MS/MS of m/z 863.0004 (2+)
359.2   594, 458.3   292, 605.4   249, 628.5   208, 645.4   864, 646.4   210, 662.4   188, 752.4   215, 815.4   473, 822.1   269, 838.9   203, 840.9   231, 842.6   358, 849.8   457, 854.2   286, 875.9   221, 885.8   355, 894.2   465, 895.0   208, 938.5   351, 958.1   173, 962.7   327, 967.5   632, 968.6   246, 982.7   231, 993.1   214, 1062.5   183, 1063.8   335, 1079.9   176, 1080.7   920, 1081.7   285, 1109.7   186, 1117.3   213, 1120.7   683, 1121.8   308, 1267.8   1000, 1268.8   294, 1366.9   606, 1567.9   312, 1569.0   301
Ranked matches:
* (+229.16)-EVFGTFGIPFLLR [near certain]
Mods: a TMT 6/10/11-plex tag on the N-terminus
Monoisotopic mass: 1723.9864 Da
Cleavages seen: 8 of 12
From protein: Ubiquitin carboxyl-terminal hydrolase 7 (USP7, Q93009)
Location: 998-1010
Taxon: Homo sapiens
Observed mass: 1723.986 Da
Fragment annotation: b1 (359.2), b2 (458.3), b3 (605.4), y5 (645.4), y5 iso1 (646.4), b4 (662.4), y7 (815.4), prec-H2O++ (854.2), y8 (962.7), b7 (967.5), b7 iso1 (968.6), b8-H2O (1062.5), y9 (1063.8), b8 (1080.7), b8 iso1 (1081.7), y10 (1120.7), y10 iso1 (1121.8), y11 (1267.8), y11 iso1 (1268.8), y12 (1366.9)

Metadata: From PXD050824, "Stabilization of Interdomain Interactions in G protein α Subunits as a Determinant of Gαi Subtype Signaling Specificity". The sample originates from Homo sapiens. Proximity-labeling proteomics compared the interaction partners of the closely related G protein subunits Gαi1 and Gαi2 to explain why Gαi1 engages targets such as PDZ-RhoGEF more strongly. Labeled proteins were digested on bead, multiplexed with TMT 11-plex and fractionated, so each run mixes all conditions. Proteolytic enzyme: trypsin. Spectra were recorded on Orbitrap Fusion using CID fragmentation. The fragment scans are low resolution (about ±0.5 m/z).